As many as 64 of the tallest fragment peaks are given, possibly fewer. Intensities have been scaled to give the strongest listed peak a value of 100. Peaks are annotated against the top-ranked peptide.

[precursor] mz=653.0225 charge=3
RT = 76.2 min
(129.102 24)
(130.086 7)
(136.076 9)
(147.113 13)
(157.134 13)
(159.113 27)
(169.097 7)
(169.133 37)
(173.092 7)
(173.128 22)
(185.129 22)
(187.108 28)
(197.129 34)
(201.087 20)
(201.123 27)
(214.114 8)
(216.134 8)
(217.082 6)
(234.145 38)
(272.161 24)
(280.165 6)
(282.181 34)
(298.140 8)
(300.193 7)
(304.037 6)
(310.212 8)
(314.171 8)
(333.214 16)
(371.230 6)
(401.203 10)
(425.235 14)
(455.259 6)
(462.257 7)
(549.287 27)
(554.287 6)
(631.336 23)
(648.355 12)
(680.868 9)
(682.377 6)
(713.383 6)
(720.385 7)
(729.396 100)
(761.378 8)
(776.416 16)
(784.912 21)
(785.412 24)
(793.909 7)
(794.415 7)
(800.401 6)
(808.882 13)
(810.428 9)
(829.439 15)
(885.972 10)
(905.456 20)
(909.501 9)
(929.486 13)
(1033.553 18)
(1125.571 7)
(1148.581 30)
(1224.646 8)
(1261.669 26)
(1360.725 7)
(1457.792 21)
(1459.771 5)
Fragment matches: 147.113 (y(1)), 234.145 (y(2)), 333.214 (y(3)), 462.257 (y(4)), 549.287 (y(5)), 648.355 (y(6)), 776.416 (y(7)), 905.456 (y(8)), 1033.553 (y(9)), 1148.581 (y(10)), 1261.669 (y(11)), 631.336 (y(11)^2), 1360.725 (y(12)), 680.868 (y(12)^2), 1457.792 (y(13)), 729.396 (y(13)^2), 793.909 (y(14)^2), 829.439 (y(15)^2), 885.972 (y(16)^2), 929.486 (y(17)^2), 187.108 (b(2)), 300.193 (b(3)), 371.230 (b(4)), 129.102 (y(1)-H2O), 130.086 (y(1)-NH3), 216.134 (y(2)-H2O), 720.385 (y(13)-H2O^2), 784.912 (y(14)-H2O^2), 785.412 (y(14)-NH3^2), 169.097 (b(2)-H2O), 282.181 (b(3)-H2O), 159.113 (a(2)), 157.134 (int LA-CO), 169.133 (int PV-CO), 173.092 (int AE-CO), 173.128 (int SL-CO), 185.129 (int LA), 197.129 (int PV), 201.087 (int AE), 201.123 (int SL), 217.082 (int SE), 272.161 (int SLA), 298.140 (int AEP), 310.212 (int PVL), 314.171 (int LAE), 401.203 (int SLAE), 682.377 (int PVLDKE), 794.415 (y(14)^2 iso1)
Peptide: VSLAEPVLDKEQVSEVSK, firm
Elemental formula: C85H145N21O31 | Monoisotopic mass: 1956.0415 Da | Explained intensity: 87% | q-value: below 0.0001 | Measured neutral mass: 1956.046 Da | Order taken from the database: none

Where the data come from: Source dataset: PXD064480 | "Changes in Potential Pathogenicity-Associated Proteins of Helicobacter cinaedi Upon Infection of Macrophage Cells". Species sampled: Helicobacter cinaedi CCUG 18818 = ATCC BAA-847. Recorded for this sample: strain: ATCC BAA-847. Protein cleavage by trypsin. The experiment used Q Exactive HF as its mass spectrometer.